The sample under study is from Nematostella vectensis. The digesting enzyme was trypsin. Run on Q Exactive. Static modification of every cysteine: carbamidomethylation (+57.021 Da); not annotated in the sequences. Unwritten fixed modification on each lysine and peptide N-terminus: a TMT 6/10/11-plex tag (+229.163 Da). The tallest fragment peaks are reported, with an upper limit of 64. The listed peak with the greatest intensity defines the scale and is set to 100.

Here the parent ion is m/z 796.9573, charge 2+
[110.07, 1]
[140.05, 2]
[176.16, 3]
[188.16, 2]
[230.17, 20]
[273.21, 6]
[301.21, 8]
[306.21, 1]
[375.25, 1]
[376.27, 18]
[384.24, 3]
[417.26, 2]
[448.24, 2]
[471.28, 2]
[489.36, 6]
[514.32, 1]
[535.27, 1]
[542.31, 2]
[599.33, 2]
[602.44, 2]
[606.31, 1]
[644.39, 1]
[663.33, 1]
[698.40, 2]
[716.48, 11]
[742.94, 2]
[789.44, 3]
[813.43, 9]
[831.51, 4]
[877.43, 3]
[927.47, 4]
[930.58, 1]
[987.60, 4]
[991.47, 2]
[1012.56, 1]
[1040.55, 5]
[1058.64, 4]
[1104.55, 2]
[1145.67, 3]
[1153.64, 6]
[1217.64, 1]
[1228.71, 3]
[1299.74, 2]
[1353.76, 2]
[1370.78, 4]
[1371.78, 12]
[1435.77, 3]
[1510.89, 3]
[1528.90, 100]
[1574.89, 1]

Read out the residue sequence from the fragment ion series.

For precursor m/z 796.9573 and charge 2+: neutral mass 1591.900 Da.

For the y series, read from the C-terminus and start from water plus a proton (19.018):
y1 376.27: +357.25 = K(+229.16)
y2 489.36: +113.09 = L/I
y3 602.44: +113.08 = L/I
y4 716.48: +114.04 = N
y5 831.51: +115.03 = D
y6 930.58: +99.07 = V
y7 987.60: +57.02 = G
y8 1058.64: +71.04 = A
y9 1145.67: +87.03 = S
Subtracting the last y ion from MH+: 447.24 = a mass that would fit A + M(+15.99), or M + S, after taking off the terminal +229.16

b ions read from the N-terminal end; the starting point is a proton (1.007):
b1 301.21: +300.20 = A with the terminal +229.16
b2 448.24: +147.03 = M(+15.99)
b3 535.27: +87.03 = S
b4 606.31: +71.04 = A
b5 663.33: +57.02 = G
b7 877.43: +214.10 = a mass that would fit D + V
b8 991.47: +114.04 = N
b9 1104.55: +113.08 = L/I
b10 1217.64: +113.09 = L/I
From the end of the b ladder to the whole peptide (MH+, less water): 357.26 = K(+229.16)

The assignment is AM(+15.99)SAGVDNLIK, and calculation gives its mass as 1591.901 Da. The ladders do not distinguish L from I.

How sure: secure
Assignments: y1+ +K (376.27); y2+ +I (489.36); y3+ +L (602.44); y4+ +N (716.48); y5+ +D (831.51); y6+ +V (930.58); y7+ +G (987.60); y8+ +A (1058.64); y9+ +S (1145.67); b1+ +A (301.21); b2+ +M(+15.99) (448.24); b3+ +S (535.27); b4+ +A (606.31); b5+ +G (663.33); b7+ +VD (877.43); b8+ +N (991.47); b9+ +L (1104.55); b10+ +I (1217.64); y10-CH4SO+ (1228.71); b2-CH4SO+ (384.24); b3-CH4SO+ (471.28); b4-CH4SO+ (542.31); b5-CH4SO+ (599.33); b6-CH4SO+ (698.40); b7-CH4SO+ (813.43); b8-CH4SO+ (927.47); b9-CH4SO+ (1040.55); b10-CH4SO+ (1153.64); a1+ (273.21); cleaved tag (230.17)